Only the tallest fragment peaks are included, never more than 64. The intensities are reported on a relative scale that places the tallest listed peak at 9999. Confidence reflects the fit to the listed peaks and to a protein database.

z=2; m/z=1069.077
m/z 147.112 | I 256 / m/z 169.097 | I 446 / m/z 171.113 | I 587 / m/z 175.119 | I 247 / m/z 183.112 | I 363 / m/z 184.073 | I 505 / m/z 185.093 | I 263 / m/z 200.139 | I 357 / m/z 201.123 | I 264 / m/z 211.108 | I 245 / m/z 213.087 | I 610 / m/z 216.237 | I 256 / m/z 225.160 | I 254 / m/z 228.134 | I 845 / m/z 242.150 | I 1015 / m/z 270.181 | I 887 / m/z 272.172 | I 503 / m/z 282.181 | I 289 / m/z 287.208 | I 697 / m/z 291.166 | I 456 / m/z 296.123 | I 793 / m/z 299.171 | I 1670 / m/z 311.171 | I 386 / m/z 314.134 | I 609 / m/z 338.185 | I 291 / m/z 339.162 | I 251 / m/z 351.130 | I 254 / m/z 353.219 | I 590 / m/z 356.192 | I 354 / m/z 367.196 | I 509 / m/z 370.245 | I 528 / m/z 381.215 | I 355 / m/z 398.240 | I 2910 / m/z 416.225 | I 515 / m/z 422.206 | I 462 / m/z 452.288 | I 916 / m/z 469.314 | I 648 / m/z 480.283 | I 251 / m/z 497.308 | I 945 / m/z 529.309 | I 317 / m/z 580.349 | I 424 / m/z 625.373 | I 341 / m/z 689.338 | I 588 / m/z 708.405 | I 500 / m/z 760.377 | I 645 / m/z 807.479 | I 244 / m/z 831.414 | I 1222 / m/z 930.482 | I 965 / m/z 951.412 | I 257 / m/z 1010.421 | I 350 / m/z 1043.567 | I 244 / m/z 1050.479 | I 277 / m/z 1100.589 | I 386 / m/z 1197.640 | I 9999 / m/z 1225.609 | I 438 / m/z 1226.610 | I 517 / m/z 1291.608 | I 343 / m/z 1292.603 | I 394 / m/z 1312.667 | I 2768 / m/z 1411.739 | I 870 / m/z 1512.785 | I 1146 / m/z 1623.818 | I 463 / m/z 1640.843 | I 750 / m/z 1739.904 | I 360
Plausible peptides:
  VGLQVQTVDPGLVAAC[+57.0215]LGSPR (very strong, 99%)
Theoretical neutral mass: 2136.1361 Da
Share of listed intensity explained: 76%
Backbone bonds with an ion: 17 of 20
Source protein: Ankyrin (A0A068Y9K1)
Protein positions: 1168-1188
Organism: Echinococcus multilocularis
Precursor neutral mass: 2136.139 Da
Order taken from the database: V1-L3, G18-S19
Matched peaks: 171.113 (internal-GL); 175.119 (y1); 183.112 (internal-TV-H2O); 185.093 (internal-SP); 200.139 (internal-QV-CO); 201.123 (internal-TV); 213.087 (internal-DP); 228.134 (internal-QV); 242.150 (internal-LQ); 270.181 (b3); 272.172 (y2); 299.171 (internal-GLQ); 356.192 (internal-QVQ); 370.245 (a4); 381.215 (b4-NH3); 398.240 (b4); 416.225 (y4); 469.314 (a5); 480.283 (b5-NH3); 497.308 (b5); 529.309 (y5); 625.373 (b6); 689.338 (y6); 708.405 (b7-H2O); 760.377 (y7); 807.479 (b8-H2O); 831.414 (y8); 930.482 (y9); 1043.567 (y10); 1100.589 (y11); 1197.640 (y12); 1312.667 (y13); 1411.739 (y14); 1512.785 (y15); 1623.818 (y16-NH3); 1640.843 (y16); 1739.904 (y17)

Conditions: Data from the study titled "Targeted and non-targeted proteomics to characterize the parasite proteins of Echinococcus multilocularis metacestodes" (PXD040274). Sampled organism(s): Echinococcus multilocularis. The sample: material: metacestode vesicle tissue; method: nanoLC C18, Q Exactive, data-dependent label-free. Peptides were generated by digestion with trypsin. The fragmentation method was HCD.